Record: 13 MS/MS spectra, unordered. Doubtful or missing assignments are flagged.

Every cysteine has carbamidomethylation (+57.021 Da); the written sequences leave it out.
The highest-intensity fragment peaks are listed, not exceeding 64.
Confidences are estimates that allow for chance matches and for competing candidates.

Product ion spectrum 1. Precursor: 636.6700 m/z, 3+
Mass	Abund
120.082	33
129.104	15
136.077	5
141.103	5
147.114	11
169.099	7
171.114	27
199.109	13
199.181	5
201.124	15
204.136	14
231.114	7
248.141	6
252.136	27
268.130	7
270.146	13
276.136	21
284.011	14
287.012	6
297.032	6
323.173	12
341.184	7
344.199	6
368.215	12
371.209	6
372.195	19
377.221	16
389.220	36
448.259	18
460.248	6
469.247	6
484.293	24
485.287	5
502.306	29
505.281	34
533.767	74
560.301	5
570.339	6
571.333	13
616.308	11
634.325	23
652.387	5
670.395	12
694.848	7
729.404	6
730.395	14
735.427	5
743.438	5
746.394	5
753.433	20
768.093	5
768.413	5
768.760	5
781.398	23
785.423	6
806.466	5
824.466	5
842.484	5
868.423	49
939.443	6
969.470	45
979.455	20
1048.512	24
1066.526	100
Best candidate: QFLLPATAPTSFEGPFGK (very high)
Explained peaks:
mz,ion
120.082,imm F
129.104,y1-18
141.103,internal-PA-28
147.114,y1
169.099,internal-PA
171.114,internal-PT-28
199.109,internal-PT
204.136,y2
248.141,a2
252.136,internal-PAT-18
270.146,internal-PAT
276.136,b2
341.184,internal-PATA
371.209,b3-18
372.195,b3-17
389.220,b3
448.259,y4
484.293,b4-18
502.306,b4
505.281,y5
533.767,y10(2+)
616.308,y6-18
634.325,y6
652.387,b6-18
670.395,b6
694.848,y14-18(2+)
753.433,b7-18
781.398,y7
824.466,b8-18
842.484,b8
868.423,y8
969.470,y9
1048.512,y10-18
1066.526,y10

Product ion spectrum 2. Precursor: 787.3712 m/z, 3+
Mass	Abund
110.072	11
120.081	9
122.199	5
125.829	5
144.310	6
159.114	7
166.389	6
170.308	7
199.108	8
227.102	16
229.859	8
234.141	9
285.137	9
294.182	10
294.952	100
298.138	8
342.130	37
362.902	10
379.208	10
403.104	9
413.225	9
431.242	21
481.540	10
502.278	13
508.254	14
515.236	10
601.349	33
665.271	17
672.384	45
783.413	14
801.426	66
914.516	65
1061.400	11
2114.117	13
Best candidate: PEDENKETGMESVIEAVAHFK (high)
Explained peaks:
mz,ion
110.072,imm H
120.081,imm F
199.108,a2
227.102,b2
285.137,internal-HF
294.182,y2
342.130,b3
379.208,internal-AVAH
431.242,y3
502.278,y4
601.349,y5
665.271,b12-18(2+)
672.384,y6
783.413,y7-18
801.426,y7
914.516,y8

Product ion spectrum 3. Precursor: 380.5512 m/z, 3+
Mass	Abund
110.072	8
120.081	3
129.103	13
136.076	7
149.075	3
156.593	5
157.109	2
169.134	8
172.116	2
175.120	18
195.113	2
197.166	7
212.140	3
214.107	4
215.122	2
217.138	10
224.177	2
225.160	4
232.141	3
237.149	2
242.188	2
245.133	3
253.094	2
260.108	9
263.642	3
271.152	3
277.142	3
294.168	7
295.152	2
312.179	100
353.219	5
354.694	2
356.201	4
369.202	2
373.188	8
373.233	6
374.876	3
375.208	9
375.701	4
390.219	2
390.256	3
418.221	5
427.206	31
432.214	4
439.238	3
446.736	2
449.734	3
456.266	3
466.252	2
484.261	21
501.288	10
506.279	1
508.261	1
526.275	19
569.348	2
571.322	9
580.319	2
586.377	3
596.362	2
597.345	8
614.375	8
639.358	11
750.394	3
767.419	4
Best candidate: KLMQLVDHR (very high)
Explained peaks:
mz,ion
110.072,imm H
156.593,y2(2+)
157.109,y1-18
175.120,y1
214.107,y3(2+)
217.138,internal-LM-28
224.177,b2-18
225.160,b2-17
242.188,b2
245.133,internal-LM
253.094,internal-DH
260.108,internal-MQ
263.642,y4(2+)
294.168,y2-18
295.152,y2-17
312.179,y2
356.201,b3-17
374.876,parent-17(3+)
375.208,y6-18(2+)
375.701,y6-17(2+)
427.206,y3
449.734,y7(2+)
484.261,b4-17
501.288,b4
506.279,y8(2+)
508.261,y4-18
526.275,y4
586.377,a5
596.362,b5-18
597.345,b5-17
614.375,b5
639.358,y5
750.394,y6-17
767.419,y6

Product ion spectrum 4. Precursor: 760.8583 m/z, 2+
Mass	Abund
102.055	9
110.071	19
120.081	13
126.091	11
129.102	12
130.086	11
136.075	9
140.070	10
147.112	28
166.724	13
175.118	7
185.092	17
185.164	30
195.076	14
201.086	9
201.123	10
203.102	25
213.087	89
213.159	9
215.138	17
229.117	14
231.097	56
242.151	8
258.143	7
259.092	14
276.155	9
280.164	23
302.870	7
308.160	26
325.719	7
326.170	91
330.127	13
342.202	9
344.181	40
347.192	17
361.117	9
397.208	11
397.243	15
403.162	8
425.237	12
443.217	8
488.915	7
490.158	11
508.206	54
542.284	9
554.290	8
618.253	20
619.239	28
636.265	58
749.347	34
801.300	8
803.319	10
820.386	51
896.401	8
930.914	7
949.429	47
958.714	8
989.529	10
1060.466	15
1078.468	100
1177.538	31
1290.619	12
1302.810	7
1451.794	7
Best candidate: ETLVEEAIQ[Deamidated]CAEK (very high)
Explained peaks:
mz,ion
102.055,a1
129.102,y1-18
130.086,y1-17
147.112,y1
185.164,internal-LV-28
201.086,internal-EA
201.123,internal-VE-28
203.102,a2
213.087,b2-18
213.159,internal-LV
215.138,internal-TL
229.117,internal-VE
231.097,b2
258.143,y2-18
259.092,internal-EE
276.155,y2
326.170,b3-18
330.127,internal-EEA
342.202,internal-LVE
344.181,b3
347.192,y3
361.117,internal-Q[Deamidated]CA
403.162,internal-IQ[Deamidated]C
425.237,b4-18
490.158,internal-Q[Deamidated]CAE
618.253,y5-18
619.239,y5-17
636.265,y5
749.347,y6
820.386,y7
949.429,y8
1060.466,y9-18
1078.468,y9
1177.538,y10
1290.619,y11

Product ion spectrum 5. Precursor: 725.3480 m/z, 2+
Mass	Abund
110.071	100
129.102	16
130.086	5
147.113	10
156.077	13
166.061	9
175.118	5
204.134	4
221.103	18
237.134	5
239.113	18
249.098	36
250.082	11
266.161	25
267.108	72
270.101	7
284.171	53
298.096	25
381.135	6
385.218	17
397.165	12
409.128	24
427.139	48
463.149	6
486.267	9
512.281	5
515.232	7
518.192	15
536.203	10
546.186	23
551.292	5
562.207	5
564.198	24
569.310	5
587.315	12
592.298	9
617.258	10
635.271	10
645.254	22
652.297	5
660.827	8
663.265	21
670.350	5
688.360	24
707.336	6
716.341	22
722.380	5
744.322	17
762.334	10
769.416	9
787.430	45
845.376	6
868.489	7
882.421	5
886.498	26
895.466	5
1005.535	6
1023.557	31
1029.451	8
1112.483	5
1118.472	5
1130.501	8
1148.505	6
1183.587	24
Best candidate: EHCHVVTTTTHK (very high)
Explained peaks:
mz,ion
110.071,imm H
129.102,y1-18
130.086,y1-17
147.113,y1
237.134,internal-HV
239.113,a2
249.098,b2-18
266.161,y2-18
267.108,b2
270.101,internal-HC-28
284.171,y2
298.096,internal-HC
385.218,y3
397.165,internal-CHV
409.128,b3-18
427.139,b3
486.267,y4
512.281,y9(2+)
536.203,a4
546.186,b4-18
564.198,b4
587.315,y5
592.298,y10(2+)
635.271,a5
645.254,b5-18
652.297,b11(2+)
660.827,y11(2+)
663.265,b5
670.350,y6-18
688.360,y6
716.341,parent-18(2+)
744.322,b6-18
762.334,b6
769.416,y7-18
787.430,y7
845.376,b7-18
868.489,y8-18
886.498,y8
1023.557,y9
1148.505,b10-18
1183.587,y10

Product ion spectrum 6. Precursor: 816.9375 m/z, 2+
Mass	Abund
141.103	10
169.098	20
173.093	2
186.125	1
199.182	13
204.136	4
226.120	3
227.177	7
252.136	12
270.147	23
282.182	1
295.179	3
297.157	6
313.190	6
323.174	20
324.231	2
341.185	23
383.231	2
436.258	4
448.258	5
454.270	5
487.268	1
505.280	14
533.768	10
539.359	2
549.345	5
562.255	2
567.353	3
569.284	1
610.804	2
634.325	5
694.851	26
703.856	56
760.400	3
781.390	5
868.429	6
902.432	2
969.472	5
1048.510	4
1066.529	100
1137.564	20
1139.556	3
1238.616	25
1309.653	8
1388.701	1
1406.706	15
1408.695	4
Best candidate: LLPATAPTSFEGPFGK (very high)
Explained peaks:
mz,ion
141.103,internal-PA-28
169.098,internal-PA
173.093,internal-AT
186.125,y2-18
199.182,a2
204.136,y2
227.177,b2
252.136,internal-PAT-18
270.147,internal-PAT
282.182,internal-LPA
324.231,b3
341.185,internal-PATA
383.231,internal-LPAT
448.258,y4
505.280,y5
533.768,y10(2+)
539.359,a6
549.345,b6-18
562.255,internal-PTSFE
567.353,b6
569.284,y11(2+)
610.804,y12-18(2+)
634.325,y6
694.851,y14-18(2+)
703.856,y14(2+)
760.400,y15(2+)
781.390,y7
868.429,y8
969.472,y9
1048.510,y10-18
1066.529,y10
1137.564,y11
1238.616,y12
1309.653,y13
1388.701,y14-18
1406.706,y14

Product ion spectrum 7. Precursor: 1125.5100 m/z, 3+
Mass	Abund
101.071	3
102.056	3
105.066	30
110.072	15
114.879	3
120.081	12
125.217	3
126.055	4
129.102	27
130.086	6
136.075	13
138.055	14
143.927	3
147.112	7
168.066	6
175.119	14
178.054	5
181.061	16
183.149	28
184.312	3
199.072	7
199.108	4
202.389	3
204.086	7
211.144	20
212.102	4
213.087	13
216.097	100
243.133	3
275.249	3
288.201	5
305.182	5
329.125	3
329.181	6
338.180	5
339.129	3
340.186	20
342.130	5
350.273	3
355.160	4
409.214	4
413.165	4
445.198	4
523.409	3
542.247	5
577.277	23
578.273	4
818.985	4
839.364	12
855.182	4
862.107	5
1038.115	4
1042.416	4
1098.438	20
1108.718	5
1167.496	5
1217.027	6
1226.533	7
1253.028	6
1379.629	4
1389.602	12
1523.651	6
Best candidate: SQLPLESDAVECLNYQHYKGSDFDCELR selected as M+1 (high)
Explained peaks:
mz,ion
101.071,imm Q
102.056,imm E
110.072,imm H
120.081,imm F
136.075,imm Y
175.119,y1
183.149,internal-LP-28
199.072,b2-17
211.144,internal-LP
216.097,b2
243.133,internal-LE
288.201,y2
329.181,b3
340.186,internal-PLE
409.214,b4-17
577.277,y4
839.364,y6
1098.438,y9
1167.496,y18(2+)
1217.027,y19(2+)
1226.533,y10
1389.602,y11

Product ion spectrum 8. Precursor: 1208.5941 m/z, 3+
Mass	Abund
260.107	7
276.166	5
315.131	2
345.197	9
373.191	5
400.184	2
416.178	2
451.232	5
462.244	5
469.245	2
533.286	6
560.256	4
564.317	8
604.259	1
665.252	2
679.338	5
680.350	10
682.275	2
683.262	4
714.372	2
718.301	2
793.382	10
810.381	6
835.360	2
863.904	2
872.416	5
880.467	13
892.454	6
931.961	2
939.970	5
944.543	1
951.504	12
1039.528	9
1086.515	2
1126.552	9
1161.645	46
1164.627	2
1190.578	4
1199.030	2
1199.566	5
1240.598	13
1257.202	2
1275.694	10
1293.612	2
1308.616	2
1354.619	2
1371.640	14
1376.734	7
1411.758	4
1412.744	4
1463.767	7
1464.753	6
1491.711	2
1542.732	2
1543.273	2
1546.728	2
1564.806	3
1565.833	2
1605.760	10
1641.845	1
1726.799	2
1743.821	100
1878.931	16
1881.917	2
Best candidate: AHGTVTRHYRM[Oxidation]YQKGQETSTNPIASIFAWTR (high)
Explained peaks:
mz,ion
276.166,y2
315.131,internal-GQE
400.184,internal-STNP
416.178,internal-GQET
462.244,y3
533.286,y4
680.350,y5
880.467,y7
939.970,y17(2+)
951.504,y8
1161.645,y10
1275.694,y11
1376.734,y12
1463.767,y13
1564.806,y14
1878.931,y17

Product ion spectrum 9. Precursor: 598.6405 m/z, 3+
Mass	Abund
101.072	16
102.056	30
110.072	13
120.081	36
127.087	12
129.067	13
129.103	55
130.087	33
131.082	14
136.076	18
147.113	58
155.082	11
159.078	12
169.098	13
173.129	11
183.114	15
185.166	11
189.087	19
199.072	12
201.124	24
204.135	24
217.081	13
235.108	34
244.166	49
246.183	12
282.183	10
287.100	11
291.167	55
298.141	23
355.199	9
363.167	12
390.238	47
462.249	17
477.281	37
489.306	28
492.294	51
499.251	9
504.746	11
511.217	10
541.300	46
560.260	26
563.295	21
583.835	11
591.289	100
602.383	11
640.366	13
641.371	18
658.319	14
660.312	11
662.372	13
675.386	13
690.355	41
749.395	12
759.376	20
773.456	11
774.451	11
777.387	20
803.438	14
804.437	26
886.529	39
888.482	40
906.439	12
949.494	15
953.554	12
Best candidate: SRAFEVSEN[Deamidated]GNLVVSGK (high)
Explained peaks:
mz,ion
102.056,imm E
120.081,imm F
129.103,y1-18
130.087,y1-17
147.113,y1
204.135,y2
287.100,internal-N[Deamidated]GN
291.167,y3
390.238,y4
462.249,b4
489.306,y5
563.295,a5
591.289,b5
602.383,y6
658.319,y13-17(2+)
690.355,b6
749.395,a7
759.376,b7-18
773.456,y8
777.387,b7
888.482,y9
906.439,b8

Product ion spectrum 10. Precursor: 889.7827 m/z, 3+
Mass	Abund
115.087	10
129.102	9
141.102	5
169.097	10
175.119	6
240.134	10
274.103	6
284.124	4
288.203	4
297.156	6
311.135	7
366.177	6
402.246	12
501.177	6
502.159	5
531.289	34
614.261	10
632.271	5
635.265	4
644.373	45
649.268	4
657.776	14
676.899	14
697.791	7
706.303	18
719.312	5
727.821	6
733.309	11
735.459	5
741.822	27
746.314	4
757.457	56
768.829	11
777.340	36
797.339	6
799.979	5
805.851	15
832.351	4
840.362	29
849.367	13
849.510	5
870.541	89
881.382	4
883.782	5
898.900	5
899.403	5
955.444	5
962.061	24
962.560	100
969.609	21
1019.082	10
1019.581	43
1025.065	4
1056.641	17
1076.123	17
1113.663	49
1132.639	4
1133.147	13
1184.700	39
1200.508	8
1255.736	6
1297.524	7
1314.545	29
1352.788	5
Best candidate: CVGPEVEKACANPAAGSVILLENLR (high)
Explained peaks:
mz,ion
141.102,internal-PA-28
169.097,internal-PA
175.119,y1
240.134,internal-PAA
284.124,internal-GPE
288.203,y2
297.156,internal-PAAG
402.246,y3
531.289,y4
644.373,y5
676.899,y13(2+)
757.457,y6
870.541,y7
883.782,parent-18(3+)
969.609,y8
1056.641,y9
1113.663,y10
1184.700,y11
1255.736,y12
1352.788,y13

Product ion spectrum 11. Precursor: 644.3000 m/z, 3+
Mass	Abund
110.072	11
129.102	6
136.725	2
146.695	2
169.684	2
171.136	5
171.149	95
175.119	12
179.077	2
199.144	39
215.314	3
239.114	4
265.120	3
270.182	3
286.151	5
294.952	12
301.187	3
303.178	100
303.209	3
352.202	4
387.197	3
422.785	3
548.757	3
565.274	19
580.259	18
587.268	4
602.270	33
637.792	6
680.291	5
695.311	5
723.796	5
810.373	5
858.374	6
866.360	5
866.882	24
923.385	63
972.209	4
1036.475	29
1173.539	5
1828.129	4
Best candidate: VVATNGDTHLGGEDFDQR (very high)
Explained peaks:
mz,ion
110.072,imm H
171.149,a2
175.119,y1
199.144,b2
239.114,internal-TH
270.182,b3
286.151,y2-17
303.178,y2
565.274,y4
587.268,y10(2+)
637.792,y11(2+)
695.311,y12(2+)
858.374,y16-17(2+)
866.360,y7
866.882,y16(2+)
923.385,y8
1036.475,y9
1173.539,y10

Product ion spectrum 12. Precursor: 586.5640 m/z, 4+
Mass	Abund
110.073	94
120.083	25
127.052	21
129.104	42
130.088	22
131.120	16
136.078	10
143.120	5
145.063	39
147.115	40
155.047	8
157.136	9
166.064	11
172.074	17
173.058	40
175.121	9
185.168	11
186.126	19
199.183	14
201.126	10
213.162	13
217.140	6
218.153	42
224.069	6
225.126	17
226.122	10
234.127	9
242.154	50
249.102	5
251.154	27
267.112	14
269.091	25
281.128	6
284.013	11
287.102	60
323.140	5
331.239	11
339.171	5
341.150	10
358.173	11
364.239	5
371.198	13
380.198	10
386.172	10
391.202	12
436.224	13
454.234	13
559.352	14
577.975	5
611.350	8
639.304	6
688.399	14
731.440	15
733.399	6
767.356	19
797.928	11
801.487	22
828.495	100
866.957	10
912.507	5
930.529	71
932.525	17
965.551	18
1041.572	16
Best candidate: [Acetyl]-KESRACLERIQELEDLLAK (high)
Explained peaks:
mz,ion
129.104,y1-18
130.088,y1-17
143.120,a1
147.115,y1
201.126,y2-17
218.153,y2
331.239,y3
371.198,internal-IQE
559.352,y5
688.399,y6
801.487,y7
912.507,y8-18
930.529,y8

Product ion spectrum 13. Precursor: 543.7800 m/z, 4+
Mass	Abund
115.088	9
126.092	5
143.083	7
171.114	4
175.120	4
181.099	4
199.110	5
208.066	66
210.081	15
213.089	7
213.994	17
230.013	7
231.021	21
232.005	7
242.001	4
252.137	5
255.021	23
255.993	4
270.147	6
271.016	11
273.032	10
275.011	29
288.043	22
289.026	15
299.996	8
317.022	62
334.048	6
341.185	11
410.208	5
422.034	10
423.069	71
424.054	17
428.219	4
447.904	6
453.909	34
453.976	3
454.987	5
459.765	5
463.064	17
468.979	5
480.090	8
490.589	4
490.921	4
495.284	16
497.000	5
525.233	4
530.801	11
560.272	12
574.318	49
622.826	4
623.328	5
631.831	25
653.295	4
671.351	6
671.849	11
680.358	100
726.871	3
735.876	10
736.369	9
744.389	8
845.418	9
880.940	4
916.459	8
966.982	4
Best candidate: AAPTAASDQPDSAATTEKAKKI (low)
Explained peaks:
mz,ion
623.328,y12-17(2+)
671.849,y13-17(2+)
735.876,y14-17(2+)
744.389,y14(2+)
845.418,y16(2+)
880.940,y17(2+)
916.459,y18(2+)
966.982,y19(2+)

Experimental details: In terms of species, the sample is from Homo sapiens. The technique used to fragment the peptides was HCD.